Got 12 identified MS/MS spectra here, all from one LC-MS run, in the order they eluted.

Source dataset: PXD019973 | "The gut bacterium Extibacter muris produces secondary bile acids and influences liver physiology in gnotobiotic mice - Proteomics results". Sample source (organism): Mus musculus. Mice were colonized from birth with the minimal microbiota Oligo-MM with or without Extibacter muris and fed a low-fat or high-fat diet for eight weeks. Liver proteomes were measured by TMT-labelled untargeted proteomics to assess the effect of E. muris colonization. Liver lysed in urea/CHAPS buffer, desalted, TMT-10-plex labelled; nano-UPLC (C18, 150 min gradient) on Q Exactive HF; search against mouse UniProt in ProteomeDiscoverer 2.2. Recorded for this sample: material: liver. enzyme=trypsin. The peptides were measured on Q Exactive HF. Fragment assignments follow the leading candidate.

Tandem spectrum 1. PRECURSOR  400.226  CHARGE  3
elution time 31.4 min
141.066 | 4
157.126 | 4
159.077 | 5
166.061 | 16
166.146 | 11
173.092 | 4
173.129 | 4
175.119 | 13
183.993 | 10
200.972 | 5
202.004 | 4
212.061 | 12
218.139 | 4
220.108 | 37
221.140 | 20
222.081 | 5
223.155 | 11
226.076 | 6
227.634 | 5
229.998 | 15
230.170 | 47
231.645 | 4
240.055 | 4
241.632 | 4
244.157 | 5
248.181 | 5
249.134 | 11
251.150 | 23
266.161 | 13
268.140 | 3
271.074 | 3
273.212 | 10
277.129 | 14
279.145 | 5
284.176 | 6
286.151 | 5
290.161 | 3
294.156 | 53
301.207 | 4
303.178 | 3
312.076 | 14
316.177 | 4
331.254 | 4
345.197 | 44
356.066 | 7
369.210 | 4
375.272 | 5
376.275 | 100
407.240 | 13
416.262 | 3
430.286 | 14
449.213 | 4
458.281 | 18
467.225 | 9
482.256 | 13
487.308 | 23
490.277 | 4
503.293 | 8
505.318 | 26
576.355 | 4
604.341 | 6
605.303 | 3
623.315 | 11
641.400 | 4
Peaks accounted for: {"175.12": "y1", "303.18": "y2", "416.26": "y3", "503.29": "y4", "604.34": "y5", "345.20": "b1", "458.28": "b2", "286.15": "y2-NH3", "430.29": "a2", "230.17": "intact tag"}
Top candidate: (+229.16)-DLHTSIQR
Conf.: fairly confident
Theoretical neutral mass: 1197.6669 Da
Matched intensity: 21%
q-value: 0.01
Species: Mus musculus

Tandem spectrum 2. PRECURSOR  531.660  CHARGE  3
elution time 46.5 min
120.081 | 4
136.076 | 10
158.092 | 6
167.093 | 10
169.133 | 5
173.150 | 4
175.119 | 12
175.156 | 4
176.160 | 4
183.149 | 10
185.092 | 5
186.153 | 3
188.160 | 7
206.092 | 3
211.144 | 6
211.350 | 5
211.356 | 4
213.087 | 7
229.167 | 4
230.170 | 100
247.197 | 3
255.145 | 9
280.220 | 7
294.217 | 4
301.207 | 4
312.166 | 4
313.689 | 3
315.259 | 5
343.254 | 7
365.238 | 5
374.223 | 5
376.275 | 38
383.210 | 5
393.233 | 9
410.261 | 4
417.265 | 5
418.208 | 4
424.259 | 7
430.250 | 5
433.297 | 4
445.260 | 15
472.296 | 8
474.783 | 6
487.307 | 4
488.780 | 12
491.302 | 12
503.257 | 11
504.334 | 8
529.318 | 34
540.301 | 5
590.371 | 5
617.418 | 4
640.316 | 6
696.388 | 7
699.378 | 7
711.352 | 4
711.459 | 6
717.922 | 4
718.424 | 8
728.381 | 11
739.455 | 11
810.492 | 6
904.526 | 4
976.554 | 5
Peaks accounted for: {"376.28": "y1", "504.33": "y2", "617.42": "y3", "294.22": "b1²⁺", "424.26": "b3²⁺", "976.55": "b4", "488.78": "b4²⁺", "487.31": "y2-NH3", "230.17": "intact tag"}
Top candidate: (+229.16)-K(+229.16)MEELQK(+229.16)
Conf.: fairly confident
Theoretical neutral mass: 1591.9576 Da
Matched intensity: 33%
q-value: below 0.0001
Species: Mus musculus

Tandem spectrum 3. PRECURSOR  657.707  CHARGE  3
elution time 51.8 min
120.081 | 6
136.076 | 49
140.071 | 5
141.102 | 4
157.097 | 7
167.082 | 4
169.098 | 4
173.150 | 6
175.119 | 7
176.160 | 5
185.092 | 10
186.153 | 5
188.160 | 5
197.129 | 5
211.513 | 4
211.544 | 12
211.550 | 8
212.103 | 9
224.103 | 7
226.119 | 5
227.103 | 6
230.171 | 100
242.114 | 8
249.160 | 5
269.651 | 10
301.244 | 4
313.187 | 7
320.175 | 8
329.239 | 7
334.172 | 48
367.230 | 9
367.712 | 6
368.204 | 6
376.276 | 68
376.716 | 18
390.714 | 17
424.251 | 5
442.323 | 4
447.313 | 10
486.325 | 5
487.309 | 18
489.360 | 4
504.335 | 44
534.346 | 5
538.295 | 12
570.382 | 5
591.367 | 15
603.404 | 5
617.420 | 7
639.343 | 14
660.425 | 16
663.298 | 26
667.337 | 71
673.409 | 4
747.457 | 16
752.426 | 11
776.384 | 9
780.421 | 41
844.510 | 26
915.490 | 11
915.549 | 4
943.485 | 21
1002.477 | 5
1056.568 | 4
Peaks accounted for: {"376.28": "y1", "504.34": "y2", "603.40": "y3", "660.43": "y4", "747.46": "y5", "844.51": "y6", "915.55": "y7", "367.23": "b1", "424.25": "b2", "538.30": "b3", "269.65": "b3²⁺", "667.34": "b4", "334.17": "b4²⁺", "780.42": "b5", "390.71": "b5²⁺", "943.49": "b6", "1056.57": "b7", "486.33": "y2-H2O", "487.31": "y2-NH3", "639.34": "a4", "752.43": "a5", "915.49": "a6", "141.10": "internal AP-CO", "157.10": "internal GV", "167.08": "internal PS-H2O", "169.10": "internal AP", "185.09": "internal PS", "224.10": "internal PSG-H2O", "242.11": "internal PSG", "136.08": "Imm-Y", "230.17": "intact tag"}
Top candidate: (+229.16)-HGNEIYIAPSGVQK(+229.16)
Conf.: confident
Theoretical neutral mass: 1970.0991 Da
Matched intensity: 73%
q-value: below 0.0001
Species: Mus musculus

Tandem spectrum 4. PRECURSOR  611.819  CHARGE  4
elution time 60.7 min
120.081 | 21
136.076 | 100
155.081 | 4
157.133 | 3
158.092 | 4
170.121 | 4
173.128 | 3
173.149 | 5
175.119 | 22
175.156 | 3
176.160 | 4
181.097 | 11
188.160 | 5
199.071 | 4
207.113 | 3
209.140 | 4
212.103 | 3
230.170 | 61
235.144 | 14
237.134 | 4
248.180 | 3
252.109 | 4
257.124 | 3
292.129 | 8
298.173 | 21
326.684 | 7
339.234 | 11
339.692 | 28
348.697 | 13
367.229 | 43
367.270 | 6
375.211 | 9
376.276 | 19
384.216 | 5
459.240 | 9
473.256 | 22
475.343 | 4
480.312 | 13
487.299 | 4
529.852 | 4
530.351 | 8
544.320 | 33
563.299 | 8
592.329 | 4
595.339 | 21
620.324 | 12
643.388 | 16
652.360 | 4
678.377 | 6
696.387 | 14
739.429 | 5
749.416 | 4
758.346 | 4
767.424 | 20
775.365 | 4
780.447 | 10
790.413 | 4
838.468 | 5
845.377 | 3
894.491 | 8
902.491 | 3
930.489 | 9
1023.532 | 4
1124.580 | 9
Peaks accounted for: {"175.12": "y1", "487.30": "y4", "544.32": "y5", "643.39": "y6", "780.45": "y7", "894.49": "y8", "1023.53": "y9", "1124.58": "y10", "367.23": "b1", "480.31": "b2", "595.34": "b3", "298.17": "b3²⁺", "696.39": "b4", "348.70": "b4²⁺", "767.42": "b5", "384.22": "b5²⁺", "930.49": "b6", "158.09": "y1-NH3", "678.38": "b4-H2O", "339.69": "b4-H2O²⁺", "749.42": "b5-H2O", "375.21": "b5-H2O²⁺", "339.23": "a1", "739.43": "a5", "902.49": "a6", "209.14": "internal HV-CO", "237.13": "internal HV", "252.11": "internal NH", "257.12": "internal GQA", "292.13": "internal YQ", "136.08": "Imm-Y", "230.17": "intact tag"}
Top candidate: (+229.16)-HIDTAYVYQTENHVGQAIR
Conf.: confident
Theoretical neutral mass: 2443.2447 Da
Matched intensity: 70%
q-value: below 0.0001
Species: Mus musculus

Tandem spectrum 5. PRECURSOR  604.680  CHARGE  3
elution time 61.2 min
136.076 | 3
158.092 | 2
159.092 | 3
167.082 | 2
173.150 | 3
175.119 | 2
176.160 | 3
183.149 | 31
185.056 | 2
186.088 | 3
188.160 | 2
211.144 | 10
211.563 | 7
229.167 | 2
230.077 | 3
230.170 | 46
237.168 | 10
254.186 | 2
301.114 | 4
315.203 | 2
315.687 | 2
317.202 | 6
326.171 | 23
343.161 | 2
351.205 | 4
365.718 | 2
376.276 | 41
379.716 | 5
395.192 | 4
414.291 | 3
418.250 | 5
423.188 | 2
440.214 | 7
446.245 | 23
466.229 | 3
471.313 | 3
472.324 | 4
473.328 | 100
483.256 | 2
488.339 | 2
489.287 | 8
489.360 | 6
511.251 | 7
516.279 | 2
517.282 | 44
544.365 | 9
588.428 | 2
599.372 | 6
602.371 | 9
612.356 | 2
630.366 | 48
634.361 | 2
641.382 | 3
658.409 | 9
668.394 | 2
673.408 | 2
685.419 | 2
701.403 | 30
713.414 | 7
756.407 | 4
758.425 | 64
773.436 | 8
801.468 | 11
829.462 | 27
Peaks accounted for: {"376.28": "y1", "473.33": "y2", "237.17": "y2²⁺", "544.37": "y3", "658.41": "y4", "773.44": "y5", "317.20": "b1", "446.25": "b2", "517.28": "b3", "630.37": "b4", "701.40": "b5", "758.43": "b6", "829.46": "b7", "641.38": "y4-NH3", "756.41": "y5-NH3", "612.36": "b4-H2O", "418.25": "a2", "489.29": "a3", "602.37": "a4", "673.41": "a5", "801.47": "a7", "158.09": "internal NA-CO", "183.15": "internal PL-CO", "186.09": "internal NA", "211.14": "internal PL", "230.08": "internal DN", "301.11": "internal DNA", "326.17": "internal PLD", "343.16": "internal LDN", "440.21": "internal PLDN", "511.25": "internal PLDNA", "230.17": "intact tag"}
Top candidate: (+229.16)-SEALAGAPLDNAPK(+229.16)
Conf.: confident
Theoretical neutral mass: 1811.0195 Da
Matched intensity: 86%
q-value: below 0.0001
Species: Mus musculus

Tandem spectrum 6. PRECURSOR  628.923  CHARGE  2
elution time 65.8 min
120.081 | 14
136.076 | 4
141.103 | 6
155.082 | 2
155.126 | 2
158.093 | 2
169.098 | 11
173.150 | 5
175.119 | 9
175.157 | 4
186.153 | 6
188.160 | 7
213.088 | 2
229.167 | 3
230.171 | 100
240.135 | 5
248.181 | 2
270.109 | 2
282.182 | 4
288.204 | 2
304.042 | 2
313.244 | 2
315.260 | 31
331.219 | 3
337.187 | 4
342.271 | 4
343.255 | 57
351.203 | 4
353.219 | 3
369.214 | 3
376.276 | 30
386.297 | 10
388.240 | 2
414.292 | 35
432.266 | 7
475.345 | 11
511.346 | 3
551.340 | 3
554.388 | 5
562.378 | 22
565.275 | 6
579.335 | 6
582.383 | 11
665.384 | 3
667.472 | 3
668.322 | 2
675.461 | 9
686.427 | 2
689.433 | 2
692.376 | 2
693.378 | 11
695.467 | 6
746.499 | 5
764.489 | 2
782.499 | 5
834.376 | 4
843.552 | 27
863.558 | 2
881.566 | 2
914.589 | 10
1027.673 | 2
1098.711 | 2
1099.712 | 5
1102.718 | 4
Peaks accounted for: {"376.28": "y1", "475.35": "y2", "562.38": "y3", "675.46": "y4", "746.50": "y5", "843.55": "y6", "914.59": "y7", "343.26": "b1", "414.29": "b2", "511.35": "b3", "582.38": "b4", "695.47": "b5", "782.50": "b6", "881.57": "b7", "764.49": "b6-H2O", "863.56": "b7-H2O", "315.26": "a1", "386.30": "a2", "554.39": "a4", "667.47": "a5", "141.10": "internal AP-CO", "169.10": "internal AP", "240.14": "internal APA", "282.18": "internal PAL", "353.22": "internal APAL", "369.21": "internal PALS", "230.17": "intact tag"}
Top candidate: (+229.16)-LAPALSVK(+229.16)
Conf.: confident
Theoretical neutral mass: 1255.8270 Da
Matched intensity: 74%
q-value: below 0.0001
Species: Mus musculus

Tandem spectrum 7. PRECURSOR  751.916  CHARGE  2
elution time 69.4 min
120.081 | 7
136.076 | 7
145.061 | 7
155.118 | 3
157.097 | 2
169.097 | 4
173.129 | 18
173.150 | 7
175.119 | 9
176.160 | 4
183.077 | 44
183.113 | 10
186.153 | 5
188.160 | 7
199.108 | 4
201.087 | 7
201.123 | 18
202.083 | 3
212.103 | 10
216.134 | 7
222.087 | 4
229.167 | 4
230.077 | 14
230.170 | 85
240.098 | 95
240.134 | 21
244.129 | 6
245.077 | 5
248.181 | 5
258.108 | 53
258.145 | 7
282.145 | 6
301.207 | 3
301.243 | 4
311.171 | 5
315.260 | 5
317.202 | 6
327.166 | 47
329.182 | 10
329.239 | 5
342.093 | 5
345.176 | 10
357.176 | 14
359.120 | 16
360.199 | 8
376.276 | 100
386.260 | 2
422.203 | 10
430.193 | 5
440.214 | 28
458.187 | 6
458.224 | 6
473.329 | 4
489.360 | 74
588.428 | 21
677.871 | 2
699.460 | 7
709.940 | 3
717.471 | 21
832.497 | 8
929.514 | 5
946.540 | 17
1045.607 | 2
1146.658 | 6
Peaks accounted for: {"376.28": "y1", "489.36": "y2", "588.43": "y3", "717.47": "y4", "832.50": "y5", "946.54": "y6", "1045.61": "y7", "1146.66": "y8", "201.09": "b2", "258.11": "b3", "357.18": "b4", "458.22": "b5", "699.46": "y4-H2O", "929.51": "y6-NH3", "183.08": "b2-H2O", "240.10": "b3-H2O", "440.21": "b5-H2O", "329.18": "a4", "145.06": "internal SG", "157.10": "internal GV", "173.13": "internal VT-CO", "183.11": "internal VT-H2O", "201.12": "internal VT", "202.08": "internal ND-CO", "230.08": "internal ND", "240.13": "internal GVT-H2O", "244.13": "internal SGV", "245.08": "internal DE", "258.15": "internal GVT", "345.18": "internal SGVT", "359.12": "internal NDE", "430.19": "internal TVND", "458.19": "internal VNDE", "230.17": "intact tag"}
Top candidate: (+42.01)-ASGVTVNDEVIK(+229.16)
Conf.: confident
Theoretical neutral mass: 1501.8191 Da
Matched intensity: 79%
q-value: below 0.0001
Species: Mus musculus

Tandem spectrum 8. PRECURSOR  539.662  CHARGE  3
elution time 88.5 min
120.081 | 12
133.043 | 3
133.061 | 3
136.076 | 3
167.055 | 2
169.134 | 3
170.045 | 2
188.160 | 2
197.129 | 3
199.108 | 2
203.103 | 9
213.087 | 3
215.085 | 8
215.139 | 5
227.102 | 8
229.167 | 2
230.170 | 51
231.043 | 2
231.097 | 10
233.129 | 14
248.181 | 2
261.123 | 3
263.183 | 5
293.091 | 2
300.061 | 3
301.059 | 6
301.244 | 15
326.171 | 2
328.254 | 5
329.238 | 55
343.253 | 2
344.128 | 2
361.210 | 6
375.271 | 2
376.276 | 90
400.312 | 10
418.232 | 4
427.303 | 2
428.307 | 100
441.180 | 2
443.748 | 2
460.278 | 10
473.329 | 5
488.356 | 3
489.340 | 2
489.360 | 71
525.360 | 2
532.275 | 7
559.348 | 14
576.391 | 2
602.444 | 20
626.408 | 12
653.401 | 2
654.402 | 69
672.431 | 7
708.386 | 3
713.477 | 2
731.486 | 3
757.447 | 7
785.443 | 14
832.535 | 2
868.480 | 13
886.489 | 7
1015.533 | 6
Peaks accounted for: {"376.28": "y1", "489.36": "y2", "602.44": "y3", "731.49": "y4", "832.54": "y5", "329.24": "b1", "428.31": "b2", "525.36": "b3", "654.40": "b4", "785.44": "b5", "886.49": "b6", "1015.53": "b7", "713.48": "y4-H2O", "868.48": "b6-H2O", "301.24": "a1", "400.31": "a2", "626.41": "a4", "757.45": "a5", "169.13": "internal VP-CO", "197.13": "internal VP", "199.11": "internal PE-CO", "203.10": "internal TE-CO", "213.09": "internal TE-H2O", "227.10": "internal PE", "231.10": "internal TE", "326.17": "internal VPE", "230.17": "intact tag"}
Top candidate: (+229.16)-VVPEMTEILK(+229.16)
Conf.: confident
Theoretical neutral mass: 1615.9625 Da
Matched intensity: 79%
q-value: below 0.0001
Species: Mus musculus

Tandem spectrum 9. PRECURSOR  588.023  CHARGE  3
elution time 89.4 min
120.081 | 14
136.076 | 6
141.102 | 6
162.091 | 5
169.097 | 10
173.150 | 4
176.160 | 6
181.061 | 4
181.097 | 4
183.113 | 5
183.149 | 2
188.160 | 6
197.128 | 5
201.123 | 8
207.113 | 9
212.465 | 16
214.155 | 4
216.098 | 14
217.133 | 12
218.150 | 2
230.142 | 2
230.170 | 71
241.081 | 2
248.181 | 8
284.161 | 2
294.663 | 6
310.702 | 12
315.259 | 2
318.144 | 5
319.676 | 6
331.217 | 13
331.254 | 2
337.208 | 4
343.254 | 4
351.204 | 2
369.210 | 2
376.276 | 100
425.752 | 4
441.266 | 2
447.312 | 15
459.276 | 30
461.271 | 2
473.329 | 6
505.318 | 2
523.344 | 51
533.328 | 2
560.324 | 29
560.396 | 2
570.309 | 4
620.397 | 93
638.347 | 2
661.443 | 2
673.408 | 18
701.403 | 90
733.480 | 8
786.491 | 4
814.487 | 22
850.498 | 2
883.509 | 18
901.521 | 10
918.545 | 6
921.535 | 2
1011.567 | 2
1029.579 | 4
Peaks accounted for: {"376.28": "y1", "523.34": "y2", "620.40": "y3", "310.70": "y3²⁺", "733.48": "y4", "331.22": "b1", "459.28": "b2", "701.40": "b4", "814.49": "b5", "901.52": "b6", "1029.58": "b7", "441.27": "b2-H2O", "570.31": "b3-H2O", "883.51": "b6-H2O", "1011.57": "b7-H2O", "560.32": "a3", "673.41": "a4", "786.49": "a5", "183.11": "internal LS-H2O", "201.12": "internal LS", "216.10": "internal SQ", "120.08": "Imm-F", "230.17": "intact tag"}
Top candidate: (+229.16)-TQEILSQLPFK(+229.16)
Conf.: confident
Theoretical neutral mass: 1761.0442 Da
Matched intensity: 76%
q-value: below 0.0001

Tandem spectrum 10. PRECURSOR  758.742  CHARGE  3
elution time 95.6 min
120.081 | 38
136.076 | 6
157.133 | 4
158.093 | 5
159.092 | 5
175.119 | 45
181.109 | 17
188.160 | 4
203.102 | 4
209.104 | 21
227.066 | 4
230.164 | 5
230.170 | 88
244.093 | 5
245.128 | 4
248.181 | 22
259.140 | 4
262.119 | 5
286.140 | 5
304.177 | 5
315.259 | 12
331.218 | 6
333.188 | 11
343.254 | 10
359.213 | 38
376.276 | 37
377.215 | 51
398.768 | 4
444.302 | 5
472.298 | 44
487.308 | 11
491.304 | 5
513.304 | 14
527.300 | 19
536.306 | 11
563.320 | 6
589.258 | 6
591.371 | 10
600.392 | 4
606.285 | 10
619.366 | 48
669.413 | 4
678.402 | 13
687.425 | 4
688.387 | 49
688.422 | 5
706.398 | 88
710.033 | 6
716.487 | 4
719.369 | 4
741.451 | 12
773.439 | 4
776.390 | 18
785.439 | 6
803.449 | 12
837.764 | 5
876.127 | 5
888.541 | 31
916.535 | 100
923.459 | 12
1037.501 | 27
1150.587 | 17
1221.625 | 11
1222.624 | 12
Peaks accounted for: {"175.12": "y1", "377.22": "y3", "606.29": "y6", "719.37": "y7", "776.39": "y8", "923.46": "y9", "1037.50": "y10", "1150.59": "y11", "1221.63": "y12", "359.21": "b1", "472.30": "b2", "619.37": "b3", "706.40": "b4", "803.45": "b5", "916.54": "b6", "527.30": "b7²⁺", "158.09": "y1-NH3", "259.14": "y2-NH3", "589.26": "y6-NH3", "688.39": "b4-H2O", "785.44": "b5-H2O", "331.22": "a1", "444.30": "a2", "591.37": "a3", "678.40": "a4", "888.54": "a6", "181.11": "internal HA-CO", "203.10": "internal TT", "209.10": "internal HA", "262.12": "internal NF", "120.08": "Imm-F", "230.17": "intact tag", "1222.62": "y12 iso1"}
Top candidate: (+229.16)-ELFSPLHALNFGIGGDTTR
Conf.: confident
Theoretical neutral mass: 2273.2007 Da
Matched intensity: 78%
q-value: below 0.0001
Species: Mus musculus

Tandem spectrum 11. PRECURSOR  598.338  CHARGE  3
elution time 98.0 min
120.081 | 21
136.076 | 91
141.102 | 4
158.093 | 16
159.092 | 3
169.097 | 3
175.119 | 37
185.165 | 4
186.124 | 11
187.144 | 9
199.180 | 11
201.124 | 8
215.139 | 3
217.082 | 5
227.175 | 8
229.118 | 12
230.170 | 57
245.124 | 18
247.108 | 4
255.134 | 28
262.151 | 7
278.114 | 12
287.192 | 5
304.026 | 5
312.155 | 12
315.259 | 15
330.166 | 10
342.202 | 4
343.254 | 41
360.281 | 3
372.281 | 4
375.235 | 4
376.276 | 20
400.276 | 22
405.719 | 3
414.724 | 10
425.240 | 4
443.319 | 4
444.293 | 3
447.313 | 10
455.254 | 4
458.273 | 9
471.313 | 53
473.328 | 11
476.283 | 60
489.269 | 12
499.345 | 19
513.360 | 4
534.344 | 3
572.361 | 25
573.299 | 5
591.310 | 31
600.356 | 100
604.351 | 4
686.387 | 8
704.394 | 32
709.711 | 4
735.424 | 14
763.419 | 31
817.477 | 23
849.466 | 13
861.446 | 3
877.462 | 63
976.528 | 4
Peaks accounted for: {"175.12": "y1", "262.15": "y2", "375.24": "y3", "476.28": "y4", "591.31": "y5", "704.39": "y6", "817.48": "y7", "343.25": "b1", "471.31": "b2", "600.36": "b3", "763.42": "b4", "877.46": "b5", "976.53": "b6", "158.09": "y1-NH3", "245.12": "y2-NH3", "458.27": "y4-H2O", "573.30": "y5-H2O", "686.39": "y6-H2O", "315.26": "a1", "443.32": "a2", "572.36": "a3", "735.42": "a4", "849.47": "a5", "187.14": "internal TL-CO", "199.18": "internal LL-CO", "201.12": "internal LS", "215.14": "internal TL", "217.08": "internal DT", "227.18": "internal LL", "229.12": "internal LD", "278.11": "internal YN", "312.16": "internal LDT-H2O", "330.17": "internal LDT", "342.20": "internal LLD", "136.08": "Imm-Y", "230.17": "intact tag"}
Top candidate: (+229.16)-IQEYNVLLDTLSR
Conf.: confident
Theoretical neutral mass: 1791.9934 Da
Matched intensity: 79%
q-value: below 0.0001
Species: Mus musculus

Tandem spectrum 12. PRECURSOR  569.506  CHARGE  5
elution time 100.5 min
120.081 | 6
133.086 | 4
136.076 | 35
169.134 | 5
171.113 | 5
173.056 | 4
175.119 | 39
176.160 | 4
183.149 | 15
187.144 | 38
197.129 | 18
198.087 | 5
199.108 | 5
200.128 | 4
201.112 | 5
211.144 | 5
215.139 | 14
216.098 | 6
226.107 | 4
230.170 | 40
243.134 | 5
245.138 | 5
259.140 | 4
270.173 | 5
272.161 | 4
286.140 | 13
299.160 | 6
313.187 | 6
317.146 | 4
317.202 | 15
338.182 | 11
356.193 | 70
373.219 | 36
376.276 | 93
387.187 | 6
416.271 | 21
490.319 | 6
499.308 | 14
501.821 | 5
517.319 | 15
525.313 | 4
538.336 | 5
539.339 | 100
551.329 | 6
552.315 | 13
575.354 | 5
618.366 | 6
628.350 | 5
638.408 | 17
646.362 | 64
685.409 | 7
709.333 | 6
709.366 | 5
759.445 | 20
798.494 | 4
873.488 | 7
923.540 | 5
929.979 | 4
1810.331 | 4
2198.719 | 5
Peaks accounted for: {"376.28": "y1", "539.34": "y2", "270.17": "y2²⁺", "638.41": "y3", "923.54": "y6", "317.20": "b1", "416.27": "b2", "517.32": "b3", "646.36": "b4", "759.45": "b5", "873.49": "b6", "499.31": "b3-H2O", "628.35": "b4-H2O", "618.37": "a4", "171.11": "internal LG", "173.06": "internal GD", "187.14": "internal TI-CO", "197.13": "internal TI-H2O", "198.09": "internal TN-H2O", "215.14": "internal TI", "216.10": "internal TN", "243.13": "internal EL", "272.16": "internal TLG", "286.14": "internal LGD", "317.15": "internal TNT", "387.19": "internal GDTI", "136.08": "Imm-Y", "230.17": "intact tag"}
Top candidate: (+229.16)-SVTELNGDTITNTMTLGDIVYK(+229.16)
Conf.: fairly confident
Theoretical neutral mass: 2842.5040 Da
Matched intensity: 65%
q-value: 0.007
Species: Mus musculus